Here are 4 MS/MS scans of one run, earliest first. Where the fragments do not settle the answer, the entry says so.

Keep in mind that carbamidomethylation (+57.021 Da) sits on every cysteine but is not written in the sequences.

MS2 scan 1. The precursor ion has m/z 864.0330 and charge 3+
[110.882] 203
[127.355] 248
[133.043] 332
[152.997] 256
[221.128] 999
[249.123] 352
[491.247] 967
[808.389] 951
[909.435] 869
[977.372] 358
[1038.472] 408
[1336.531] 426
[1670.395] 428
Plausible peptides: {"TFCSQHTDSSGQSQETAM[+15.9949]VTNEK via the M+1 peak": 0.90}
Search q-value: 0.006; Precursor neutral mass: 2589.077 Da (M+1 peak)
Labelled peaks:
[110.882] 203 unknown
[127.355] 248 unknown
[133.043] 332 imm C(cam)
[152.997] 256 unknown
[221.128] 999 a2+
[249.123] 352 b2+
[491.247] 967 y4+
[808.389] 951 y7+
[909.435] 869 y8+
[977.372] 358 b8+
[1038.472] 408 y9+
[1336.531] 426 b12+
[1670.395] 428 unknown

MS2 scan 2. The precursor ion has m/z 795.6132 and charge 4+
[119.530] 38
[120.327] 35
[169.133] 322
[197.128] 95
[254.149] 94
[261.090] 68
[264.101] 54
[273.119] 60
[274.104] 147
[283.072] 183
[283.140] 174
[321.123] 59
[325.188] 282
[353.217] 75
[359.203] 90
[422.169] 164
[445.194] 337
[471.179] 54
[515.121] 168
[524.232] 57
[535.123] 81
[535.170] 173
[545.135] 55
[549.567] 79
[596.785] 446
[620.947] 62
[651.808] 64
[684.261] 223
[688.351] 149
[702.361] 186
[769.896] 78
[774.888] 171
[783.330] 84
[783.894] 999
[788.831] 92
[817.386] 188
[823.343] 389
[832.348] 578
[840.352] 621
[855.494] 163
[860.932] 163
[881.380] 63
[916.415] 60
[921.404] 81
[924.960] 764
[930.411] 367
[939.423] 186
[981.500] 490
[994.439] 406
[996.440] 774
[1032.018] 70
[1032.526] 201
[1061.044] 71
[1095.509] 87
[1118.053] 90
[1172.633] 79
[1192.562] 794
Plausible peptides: {"ASGASDTPHHQSPSSESPVQPVGVGVCSMMR": 0.90}
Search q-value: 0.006; Precursor neutral mass: 3178.424 Da
Labelled peaks:
[119.530] 38 unknown
[120.327] 35 unknown
[169.133] 322 PV-CO internal
[197.128] 95 PV internal
[254.149] 94 PVG internal
[261.090] 68 unknown
[264.101] 54 unknown
[273.119] 60 unknown
[274.104] 147 ASD internal
[283.072] 183 unknown
[283.140] 174 unknown
[321.123] 59 unknown
[325.188] 282 PVQ internal
[353.217] 75 PVGV internal
[359.203] 90 unknown
[422.169] 164 unknown
[445.194] 337 unknown
[471.179] 54 b6-H2O+
[515.121] 168 unknown
[524.232] 57 y4+
[535.123] 81 unknown
[535.170] 173 unknown
[545.135] 55 unknown
[549.567] 79 unknown
[596.785] 446 y11++
[620.947] 62 unknown
[651.808] 64 y12-H2O++
[684.261] 223 y5+
[688.351] 149 unknown
[702.361] 186 unknown
[769.896] 78 unknown
[774.888] 171 unknown
[783.330] 84 y6+
[783.894] 999 unknown
[788.831] 92 b16++
[817.386] 188 unknown
[823.343] 389 b17-H2O++
[832.348] 578 b17++
[840.352] 621 y7+
[855.494] 163 unknown
[860.932] 163 unknown
[881.380] 63 unknown
[916.415] 60 unknown
[921.404] 81 y8-H2O+
[924.960] 764 unknown
[930.411] 367 b19++
[939.423] 186 y8+
[981.500] 490 unknown
[994.439] 406 b20++
[996.440] 774 y9+
[1032.018] 70 unknown
[1032.526] 201 unknown
[1061.044] 71 unknown
[1095.509] 87 y10+
[1118.053] 90 unknown
[1172.633] 79 unknown
[1192.562] 794 y11+

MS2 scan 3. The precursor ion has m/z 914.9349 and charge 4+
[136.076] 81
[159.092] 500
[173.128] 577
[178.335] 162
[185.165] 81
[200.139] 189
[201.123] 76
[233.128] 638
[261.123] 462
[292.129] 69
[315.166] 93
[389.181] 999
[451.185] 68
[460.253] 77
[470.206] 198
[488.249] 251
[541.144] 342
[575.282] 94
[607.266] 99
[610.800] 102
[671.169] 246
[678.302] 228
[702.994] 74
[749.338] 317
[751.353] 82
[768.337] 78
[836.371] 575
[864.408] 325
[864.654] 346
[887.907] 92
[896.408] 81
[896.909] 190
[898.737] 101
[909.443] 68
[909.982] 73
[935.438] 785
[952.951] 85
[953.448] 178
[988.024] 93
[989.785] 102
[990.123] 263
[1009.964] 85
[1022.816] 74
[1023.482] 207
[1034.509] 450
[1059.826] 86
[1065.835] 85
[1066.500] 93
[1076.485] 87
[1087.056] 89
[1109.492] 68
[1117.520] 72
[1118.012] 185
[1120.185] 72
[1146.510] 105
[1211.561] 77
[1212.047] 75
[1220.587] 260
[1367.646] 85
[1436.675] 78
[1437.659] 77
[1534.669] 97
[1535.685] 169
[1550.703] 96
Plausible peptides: {"VPYQVSLNSGYHFCGGSLINDQWVVSAAHCYK": 0.90}
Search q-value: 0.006; Precursor neutral mass: 3655.710 Da
Labelled peaks:
[136.076] 81 imm Y
[159.092] 500 imm W
[173.128] 577 unknown
[178.335] 162 unknown
[185.165] 81 unknown
[200.139] 189 unknown
[201.123] 76 unknown
[233.128] 638 unknown
[261.123] 462 unknown
[292.129] 69 unknown
[315.166] 93 QVS internal
[389.181] 999 PYQ internal
[451.185] 68 unknown
[460.253] 77 a4+
[470.206] 198 y3+
[488.249] 251 b4+
[541.144] 342 unknown
[575.282] 94 PYQVS internal
[607.266] 99 y4+
[610.800] 102 y10++
[671.169] 246 unknown
[678.302] 228 y5+
[702.994] 74 unknown
[749.338] 317 y6+
[751.353] 82 unknown
[768.337] 78 unknown
[836.371] 575 y7+
[864.408] 325 unknown
[864.654] 346 unknown
[887.907] 92 unknown
[896.408] 81 unknown
[896.909] 190 unknown
[898.737] 101 unknown
[909.443] 68 unknown
[909.982] 73 unknown
[935.438] 785 y8+
[952.951] 85 unknown
[953.448] 178 unknown
[988.024] 93 unknown
[989.785] 102 unknown
[990.123] 263 unknown
[1009.964] 85 unknown
[1022.816] 74 unknown
[1023.482] 207 unknown
[1034.509] 450 y9+
[1059.826] 86 unknown
[1065.835] 85 unknown
[1066.500] 93 unknown
[1076.485] 87 unknown
[1087.056] 89 unknown
[1109.492] 68 unknown
[1117.520] 72 unknown
[1118.012] 185 unknown
[1120.185] 72 unknown
[1146.510] 105 unknown
[1211.561] 77 unknown
[1212.047] 75 unknown
[1220.587] 260 y10+
[1367.646] 85 unknown
[1436.675] 78 unknown
[1437.659] 77 unknown
[1534.669] 97 unknown
[1535.685] 169 y27++
[1550.703] 96 unknown

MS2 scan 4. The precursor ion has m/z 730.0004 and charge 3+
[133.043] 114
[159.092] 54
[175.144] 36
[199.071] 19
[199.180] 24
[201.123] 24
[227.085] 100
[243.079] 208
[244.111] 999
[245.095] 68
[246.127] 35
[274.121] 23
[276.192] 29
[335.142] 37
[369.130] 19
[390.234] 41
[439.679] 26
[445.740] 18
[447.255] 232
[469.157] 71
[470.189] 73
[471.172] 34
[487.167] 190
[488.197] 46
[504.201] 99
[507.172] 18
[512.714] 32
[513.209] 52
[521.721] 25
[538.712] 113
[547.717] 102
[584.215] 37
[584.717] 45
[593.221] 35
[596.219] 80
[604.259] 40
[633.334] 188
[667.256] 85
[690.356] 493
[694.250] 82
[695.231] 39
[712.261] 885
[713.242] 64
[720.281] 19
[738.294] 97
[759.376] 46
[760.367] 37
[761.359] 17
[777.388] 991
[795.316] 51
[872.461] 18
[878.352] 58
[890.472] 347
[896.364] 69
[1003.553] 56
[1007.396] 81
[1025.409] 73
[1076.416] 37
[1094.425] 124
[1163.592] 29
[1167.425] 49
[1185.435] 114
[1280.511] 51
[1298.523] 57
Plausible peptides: no confident match
Precursor neutral mass: 2186.979 Da

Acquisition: Digestion of the proteins employed trypsin. Run on Orbitrap Fusion Lumos, fragmented with HCD.